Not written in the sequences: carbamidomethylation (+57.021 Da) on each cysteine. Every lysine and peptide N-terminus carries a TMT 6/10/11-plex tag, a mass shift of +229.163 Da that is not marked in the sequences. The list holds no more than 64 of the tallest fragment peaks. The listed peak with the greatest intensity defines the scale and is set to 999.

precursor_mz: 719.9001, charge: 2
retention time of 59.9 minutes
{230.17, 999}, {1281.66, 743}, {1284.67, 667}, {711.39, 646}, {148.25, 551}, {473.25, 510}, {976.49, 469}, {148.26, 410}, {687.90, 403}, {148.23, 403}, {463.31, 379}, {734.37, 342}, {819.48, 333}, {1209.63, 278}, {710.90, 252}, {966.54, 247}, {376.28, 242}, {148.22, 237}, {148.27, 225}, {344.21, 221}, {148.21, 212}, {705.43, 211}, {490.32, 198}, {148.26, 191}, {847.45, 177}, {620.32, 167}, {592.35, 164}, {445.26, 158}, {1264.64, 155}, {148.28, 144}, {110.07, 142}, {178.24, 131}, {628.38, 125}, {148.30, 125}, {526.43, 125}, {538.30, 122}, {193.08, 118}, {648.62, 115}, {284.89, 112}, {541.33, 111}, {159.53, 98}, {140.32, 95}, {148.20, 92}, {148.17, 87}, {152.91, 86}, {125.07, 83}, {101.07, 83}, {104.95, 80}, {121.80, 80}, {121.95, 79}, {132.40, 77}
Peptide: NEFNLESK
ID confidence: 99%
Alternative assignments: none in contention
Calculated monoisotopic mass: 1437.7869 Da
Error: -0.9 ppm
Cleavages seen: 7 of 7
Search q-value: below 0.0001
Peak assignments: 376.28 = y1+, 463.31 = y2+, 592.35 = y3+, 705.43 = y4+, 819.48 = y5+, 966.54 = y6+, 344.21 = b1+, 473.25 = b2+, 620.32 = b3+, 734.37 = b4+, 847.45 = b5+, 976.49 = b6+, 445.26 = a2+, 710.90 = p-H2O++, 711.39 = p-NH3++, 230.17 = whole tag

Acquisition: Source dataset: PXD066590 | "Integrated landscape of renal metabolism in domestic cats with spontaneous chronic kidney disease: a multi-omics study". Sampled organism(s): Felis catus. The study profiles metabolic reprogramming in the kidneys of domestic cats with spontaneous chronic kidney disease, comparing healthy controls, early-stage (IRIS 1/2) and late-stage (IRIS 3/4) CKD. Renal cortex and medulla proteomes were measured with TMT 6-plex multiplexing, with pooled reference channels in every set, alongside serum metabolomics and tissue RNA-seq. Conditions of this sample: material: kidney medulla. The peptides come from proteins digested with trypsin. Measured on Orbitrap Fusion Lumos.